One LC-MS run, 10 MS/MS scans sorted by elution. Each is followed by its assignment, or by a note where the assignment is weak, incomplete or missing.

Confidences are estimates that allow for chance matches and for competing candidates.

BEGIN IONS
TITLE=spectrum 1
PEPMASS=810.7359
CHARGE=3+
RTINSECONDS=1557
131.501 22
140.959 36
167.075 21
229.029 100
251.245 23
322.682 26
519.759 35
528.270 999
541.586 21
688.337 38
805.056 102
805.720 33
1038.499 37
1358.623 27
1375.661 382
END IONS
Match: KLGRC(+57.02)ESQSTLDPGAGEARAGGGR
Reliability: weak, 60%
Fragment ions: 322.68 y7^2, 519.76 y12-NH3^2, 528.27 y12^2, 688.34 b12^2, 805.06 prec-NH3^3, 1038.50 y12-NH3, 1358.62 b12-NH3, 1375.66 b12

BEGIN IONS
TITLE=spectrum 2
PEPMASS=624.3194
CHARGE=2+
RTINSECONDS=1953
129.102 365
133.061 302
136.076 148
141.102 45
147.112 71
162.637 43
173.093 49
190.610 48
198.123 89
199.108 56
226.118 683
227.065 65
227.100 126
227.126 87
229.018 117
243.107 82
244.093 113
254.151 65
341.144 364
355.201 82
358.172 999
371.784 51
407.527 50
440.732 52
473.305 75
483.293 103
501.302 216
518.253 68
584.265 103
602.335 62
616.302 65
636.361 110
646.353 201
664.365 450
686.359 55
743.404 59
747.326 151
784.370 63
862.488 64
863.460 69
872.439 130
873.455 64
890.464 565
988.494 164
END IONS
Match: KTATVYPEPQN
Reliability: strong, 90%
Theoretical neutral mass: 1246.6194 Da
From protein: NADP-dependent malic enzyme (ME1, P48163)
Taxon: Homo sapiens
Stretches of unproven order: K1-V5, P7-E8, P9-Q10
Fragment ions: 133.06 y1, 136.08 imm Y, 173.09 int TA, 198.12 int PQ-CO, 199.11 int PE-CO, 226.12 int PQ, 227.10 int PE, 243.11 y2-H2O, 244.09 y2-NH3, 341.14 y3-NH3, 358.17 y3, 473.31 a5, 483.29 b5-H2O, 501.30 b5, 584.27 y5, 646.35 b6-H2O, 664.37 b6, 743.40 b7-H2O, 747.33 y6, 890.46 b8

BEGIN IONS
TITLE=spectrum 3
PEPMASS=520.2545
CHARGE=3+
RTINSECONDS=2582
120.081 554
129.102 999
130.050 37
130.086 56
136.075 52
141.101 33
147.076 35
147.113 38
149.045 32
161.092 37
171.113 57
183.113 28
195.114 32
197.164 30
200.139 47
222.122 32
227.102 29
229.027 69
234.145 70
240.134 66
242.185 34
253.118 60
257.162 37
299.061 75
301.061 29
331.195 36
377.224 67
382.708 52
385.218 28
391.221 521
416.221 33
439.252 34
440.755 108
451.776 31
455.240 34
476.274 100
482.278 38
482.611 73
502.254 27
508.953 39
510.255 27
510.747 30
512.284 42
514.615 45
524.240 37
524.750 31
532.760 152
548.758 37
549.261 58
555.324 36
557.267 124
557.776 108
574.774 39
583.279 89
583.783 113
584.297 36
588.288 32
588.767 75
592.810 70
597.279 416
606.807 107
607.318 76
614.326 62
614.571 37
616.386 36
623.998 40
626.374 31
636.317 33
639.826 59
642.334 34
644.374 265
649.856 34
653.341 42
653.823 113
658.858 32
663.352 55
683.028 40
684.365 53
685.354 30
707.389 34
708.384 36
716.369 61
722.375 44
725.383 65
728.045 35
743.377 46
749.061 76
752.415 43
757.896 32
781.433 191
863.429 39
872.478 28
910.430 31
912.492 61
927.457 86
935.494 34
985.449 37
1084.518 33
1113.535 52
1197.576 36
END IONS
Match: KQQGLEENHELFS
Reliability: very strong, 99%
Theoretical neutral mass: 1557.7423 Da
From protein: Isoform 1 of Gamma-adducin (ADD3, Q9UEY8-2)
Taxon: Homo sapiens
Stretches of unproven order: K1-Q2, G4-L5, E7-N8, F12-S13
Fragment ions: 120.08 b2-H2O^2, 240.13 b2-NH3, 253.12 y2, 257.16 b2, 385.22 b3, 524.24 b9-NH3^2, 532.76 b9^2, 555.32 b5, 588.77 b10-NH3^2, 597.28 b10^2, 653.82 b11^2, 684.37 b6, 910.43 b8-NH3, 927.46 b8

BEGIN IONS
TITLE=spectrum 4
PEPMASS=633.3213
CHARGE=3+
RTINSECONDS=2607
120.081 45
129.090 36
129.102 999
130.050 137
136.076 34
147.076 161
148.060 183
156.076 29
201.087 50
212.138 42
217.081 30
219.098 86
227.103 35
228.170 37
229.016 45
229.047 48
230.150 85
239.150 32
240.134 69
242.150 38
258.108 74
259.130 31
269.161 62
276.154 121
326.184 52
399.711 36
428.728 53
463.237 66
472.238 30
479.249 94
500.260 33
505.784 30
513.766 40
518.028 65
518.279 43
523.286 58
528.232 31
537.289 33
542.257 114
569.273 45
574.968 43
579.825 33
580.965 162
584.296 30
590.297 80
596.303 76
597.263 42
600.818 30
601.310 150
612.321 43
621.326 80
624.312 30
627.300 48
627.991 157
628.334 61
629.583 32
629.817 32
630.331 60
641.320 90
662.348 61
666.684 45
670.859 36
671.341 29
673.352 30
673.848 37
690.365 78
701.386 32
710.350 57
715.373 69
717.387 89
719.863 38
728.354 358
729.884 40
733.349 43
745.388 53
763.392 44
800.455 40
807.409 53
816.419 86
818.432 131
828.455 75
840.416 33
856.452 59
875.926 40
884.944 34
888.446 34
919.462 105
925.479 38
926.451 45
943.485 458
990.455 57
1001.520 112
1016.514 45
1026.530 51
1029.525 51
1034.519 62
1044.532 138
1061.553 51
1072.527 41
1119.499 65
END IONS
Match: KQLYETTDTTTRLQAE
Reliability: very strong, 99%
Theoretical neutral mass: 1896.9429 Da
From protein: Exportin-7 (XPO7, Q9UIA9)
Taxon: Homo sapiens
Stretches of unproven order: K1-E5, D8-T9, T11-R12, L13-Q14
Fragment ions: 120.08 b2-H2O^2, 130.05 y1-H2O, 136.08 imm Y, 148.06 y1, 201.09 y2-H2O, 219.10 y2, 239.15 b2-H2O, 240.13 b2-NH3, 662.35 b5, 717.39 y6, 719.86 b12^2, 745.39 b6-H2O, 763.39 b6, 818.43 y7, 1016.51 y9-H2O, 1034.52 y9

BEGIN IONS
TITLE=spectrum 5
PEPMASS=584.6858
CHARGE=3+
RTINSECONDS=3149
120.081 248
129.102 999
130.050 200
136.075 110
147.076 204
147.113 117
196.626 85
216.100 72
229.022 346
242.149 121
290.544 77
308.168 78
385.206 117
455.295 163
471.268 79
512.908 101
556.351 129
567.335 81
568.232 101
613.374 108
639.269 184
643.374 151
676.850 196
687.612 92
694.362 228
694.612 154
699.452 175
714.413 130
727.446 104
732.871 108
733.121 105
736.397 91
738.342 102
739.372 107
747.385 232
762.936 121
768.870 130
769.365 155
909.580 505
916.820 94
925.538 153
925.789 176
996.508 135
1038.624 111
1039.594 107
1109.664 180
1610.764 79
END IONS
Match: KVSSLQAEPLPRLSVK
Reliability: strong, 90%
Theoretical neutral mass: 1751.0305 Da
From protein: Rab3 GTPase-activating protein non-catalytic subunit (RAB3GAP2, Q9H2M9)
Taxon: Homo sapiens
Stretches of unproven order: K1-V2, S3-Q6, P9-L10, P11-V15
Fragment ions: 129.10 y1-H2O, 147.11 y1, 385.21 b4-NH3, 455.30 y8^2, 643.37 b6, 699.45 y6, 714.41 b7, 762.94 y14^2, 909.58 y8, 1038.62 y9, 1109.66 y10

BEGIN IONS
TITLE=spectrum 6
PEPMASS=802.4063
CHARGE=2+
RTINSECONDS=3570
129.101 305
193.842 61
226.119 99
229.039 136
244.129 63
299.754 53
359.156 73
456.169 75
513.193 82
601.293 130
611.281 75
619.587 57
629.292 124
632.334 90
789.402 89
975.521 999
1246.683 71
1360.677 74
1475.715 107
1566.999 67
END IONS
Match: KDDNGVPFVRTIQD
Reliability: strong, 90%
Theoretical neutral mass: 1602.8002 Da
From protein: Fructose-bisphosphate aldolase C (ALDOC, P09972)
Taxon: Homo sapiens
Stretches of unproven order: N4-V6, P7-V9, R10-D14
Fragment ions: 226.12 b2-H2O, 244.13 b2, 359.16 b3, 456.17 b4-NH3, 513.19 b5-NH3, 601.29 a6, 611.28 b6-H2O, 629.29 b6, 632.33 y5, 975.52 y8, 1360.68 y12, 1475.72 y13

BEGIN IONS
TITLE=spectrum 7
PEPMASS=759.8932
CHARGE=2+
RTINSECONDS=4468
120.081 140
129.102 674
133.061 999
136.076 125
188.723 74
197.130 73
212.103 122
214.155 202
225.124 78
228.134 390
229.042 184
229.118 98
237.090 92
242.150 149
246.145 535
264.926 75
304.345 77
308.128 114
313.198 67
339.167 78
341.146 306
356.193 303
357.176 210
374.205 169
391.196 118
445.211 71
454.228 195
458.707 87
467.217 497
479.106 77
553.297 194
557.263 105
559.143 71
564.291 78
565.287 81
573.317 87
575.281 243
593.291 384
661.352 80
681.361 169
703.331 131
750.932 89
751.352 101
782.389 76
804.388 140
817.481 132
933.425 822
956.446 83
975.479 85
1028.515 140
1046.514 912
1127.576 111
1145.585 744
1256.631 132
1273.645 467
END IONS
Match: KFDTTPNELVQLN
Reliability: very strong, 99%
Theoretical neutral mass: 1517.7726 Da
From protein: Oxidation resistance protein 1 (OXR1, Q8N573)
Taxon: Homo sapiens
Stretches of unproven order: K1-D3, P6-N7
Fragment ions: 120.08 imm F, 133.06 y1, 212.10 int PN, 214.16 int QL-CO, 228.13 y2-H2O, 229.12 y2-NH3, 242.15 int QL, 246.15 y2, 341.15 int PNE, 356.19 y3-H2O, 357.18 y3-NH3, 374.21 y3, 391.20 b3, 454.23 int PNEL, 458.71 b8-NH3^2, 467.22 b8^2, 553.30 int PNELV, 564.29 b10-H2O^2, 575.28 b5-H2O, 593.29 b5, 681.36 int PNELVQ, 804.39 b7, 933.43 b8, 1028.52 b9-H2O, 1046.51 b9, 1127.58 b10-H2O, 1145.59 b10, 1256.63 b11-NH3, 1273.65 b11

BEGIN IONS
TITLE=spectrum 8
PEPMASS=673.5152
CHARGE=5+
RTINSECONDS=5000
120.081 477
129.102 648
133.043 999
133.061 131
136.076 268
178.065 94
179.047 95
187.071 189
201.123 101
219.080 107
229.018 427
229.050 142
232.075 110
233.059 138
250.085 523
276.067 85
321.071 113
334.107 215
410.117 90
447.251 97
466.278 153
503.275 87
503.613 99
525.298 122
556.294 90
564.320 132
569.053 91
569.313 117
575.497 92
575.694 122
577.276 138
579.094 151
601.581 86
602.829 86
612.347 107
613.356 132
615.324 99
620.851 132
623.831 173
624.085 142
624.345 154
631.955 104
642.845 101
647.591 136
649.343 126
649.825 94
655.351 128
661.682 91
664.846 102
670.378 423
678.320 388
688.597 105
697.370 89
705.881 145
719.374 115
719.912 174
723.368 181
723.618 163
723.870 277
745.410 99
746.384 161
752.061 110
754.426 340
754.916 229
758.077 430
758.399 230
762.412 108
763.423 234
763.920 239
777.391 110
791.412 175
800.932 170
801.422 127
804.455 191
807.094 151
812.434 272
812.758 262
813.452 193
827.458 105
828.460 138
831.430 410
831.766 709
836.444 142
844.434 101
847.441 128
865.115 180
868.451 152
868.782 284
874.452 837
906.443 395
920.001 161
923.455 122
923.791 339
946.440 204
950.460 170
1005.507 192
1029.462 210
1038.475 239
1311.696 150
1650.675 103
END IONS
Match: KSLHTLFGDKLC(+57.02)TVATLRETYGEM(+15.99)ADC(+57.02)C(+57.02)A
Reliability: strong, 90%
Theoretical neutral mass: 3362.5404 Da
From protein: Albumin (ALB, P02768)
Taxon: Homo sapiens
Stretches of unproven order: K1-H4, T5-K10, C12-V14, T16-T20, A25-D26, C28-A29
Fragment ions: 120.08 imm F, 133.04 imm C(cam), 136.08 imm Y, 232.08 y2-H2O, 250.09 y2, 334.11 int GEM(+15.99), 410.12 y3, 466.28 b4, 564.32 b10^2, 612.35 b11-NH3^2, 620.85 b11^2, 758.08 b20^3, 800.93 b14^2, 812.43 b21^3, 827.46 b15-H2O^2, 831.43 b22^3, 831.77 b22^3+i, 836.44 b15^2, 874.45 b23^3, 923.46 b24^3, 923.79 b24^3+i

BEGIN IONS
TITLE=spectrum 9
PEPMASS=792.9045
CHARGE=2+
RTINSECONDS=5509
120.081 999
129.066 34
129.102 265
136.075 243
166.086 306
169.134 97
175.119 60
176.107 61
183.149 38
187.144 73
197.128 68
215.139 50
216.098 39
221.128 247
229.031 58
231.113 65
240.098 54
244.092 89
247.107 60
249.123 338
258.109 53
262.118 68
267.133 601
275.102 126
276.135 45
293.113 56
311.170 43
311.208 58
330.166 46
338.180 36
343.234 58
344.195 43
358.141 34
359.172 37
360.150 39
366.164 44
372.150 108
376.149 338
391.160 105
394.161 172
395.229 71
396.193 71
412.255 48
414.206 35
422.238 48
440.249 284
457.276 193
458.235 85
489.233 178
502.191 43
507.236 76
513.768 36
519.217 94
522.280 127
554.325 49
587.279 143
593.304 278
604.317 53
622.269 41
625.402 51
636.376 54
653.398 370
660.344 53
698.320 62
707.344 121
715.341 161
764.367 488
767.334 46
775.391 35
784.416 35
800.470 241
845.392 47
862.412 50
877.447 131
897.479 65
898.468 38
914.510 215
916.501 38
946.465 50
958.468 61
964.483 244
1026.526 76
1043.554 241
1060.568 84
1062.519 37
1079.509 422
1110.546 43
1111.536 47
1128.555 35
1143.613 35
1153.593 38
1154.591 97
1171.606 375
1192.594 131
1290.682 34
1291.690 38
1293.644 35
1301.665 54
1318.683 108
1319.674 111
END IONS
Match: KTLNPVFNEQFTF
Reliability: very strong, 99%
Theoretical neutral mass: 1583.7984 Da
From protein: Synaptotagmin-1 (SYT1, P21579)
Taxon: Homo sapiens
Stretches of unproven order: K1-L3
Fragment ions: 120.08 imm F, 166.09 y1, 169.13 int PV-CO, 187.14 int TL-CO, 197.13 int PV, 215.14 int TL, 216.10 int NE-CO, 240.10 int EQ-H2O, 244.09 int NE, 249.12 y2-H2O, 258.11 int EQ, 262.12 int FN, 267.13 y2, 276.14 int QF, 311.17 int NPV, 343.23 b3, 344.20 int PVF, 372.15 int NEQ, 391.16 int FNE, 396.19 y3-H2O, 414.21 y3, 440.25 b4-NH3, 457.28 b4, 513.77 b9-NH3^2, 519.22 int FNEQ, 522.28 b9^2, 554.33 b5, 587.28 int PVFNE, 625.40 a6, 636.38 b6-NH3, 653.40 b6, 715.34 int PVFNEQ, 767.33 y6-H2O, 800.47 b7, 897.48 b8-NH3, 914.51 b8, 1026.53 b9-NH3, 1043.55 b9, 1128.56 y9, 1143.61 a10, 1153.59 b10-H2O, 1154.59 b10-NH3, 1171.61 b10, 1290.68 a11, 1291.69 a11+i, 1301.67 b11-NH3, 1318.68 b11

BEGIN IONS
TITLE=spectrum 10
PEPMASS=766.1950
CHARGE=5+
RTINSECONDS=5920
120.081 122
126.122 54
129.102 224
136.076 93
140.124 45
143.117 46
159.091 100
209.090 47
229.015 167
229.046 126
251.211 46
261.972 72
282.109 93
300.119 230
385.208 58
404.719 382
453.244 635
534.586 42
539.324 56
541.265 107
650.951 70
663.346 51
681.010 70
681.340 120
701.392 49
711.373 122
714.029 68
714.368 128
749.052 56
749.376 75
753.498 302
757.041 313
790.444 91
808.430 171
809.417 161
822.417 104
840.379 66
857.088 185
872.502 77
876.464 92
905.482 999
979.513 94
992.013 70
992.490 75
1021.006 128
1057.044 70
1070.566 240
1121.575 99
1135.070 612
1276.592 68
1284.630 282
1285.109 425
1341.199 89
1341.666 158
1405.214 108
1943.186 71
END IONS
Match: KFSSDRTITEYAREIWGVEPSDLQIPPPNIPRD
Reliability: strong, 90%
Theoretical neutral mass: 3825.9326 Da
From protein: Glycogen phosphorylase, brain form (PYGB, P11216)
Taxon: Homo sapiens
Stretches of unproven order: K1-T7, I8-W16, P20-D22, L23-Q24, P28-D33
Fragment ions: 120.08 imm F, 136.08 imm Y, 159.09 imm W, 282.11 int PSD-H2O, 300.12 int PSD, 404.72 y7^2, 453.24 y8^2, 541.27 int PSDLQ, 681.01 b17^3, 681.34 b17^3+i, 711.37 y6, 714.03 b18^3, 714.37 b18^3+i, 757.04 b19^3, 808.43 y7, 822.42 b7, 905.48 y8, 992.49 b16^2, 1021.01 b17^2, 1070.57 b18^2, 1135.07 b19^2, 1284.63 b22^2, 1405.21 b24^2

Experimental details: The origin of the sample is Homo sapiens. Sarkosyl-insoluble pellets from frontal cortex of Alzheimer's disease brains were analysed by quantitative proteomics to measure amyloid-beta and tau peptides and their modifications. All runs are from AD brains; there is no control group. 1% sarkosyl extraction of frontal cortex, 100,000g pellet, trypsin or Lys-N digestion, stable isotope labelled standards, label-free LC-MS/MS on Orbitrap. The sample: material: frontal cortex; clinical group: Alzheimer's disease. The proteins underwent Lys-N digestion. Peptides were fragmented with HCD and the spectra were recorded on Orbitrap Eclipse.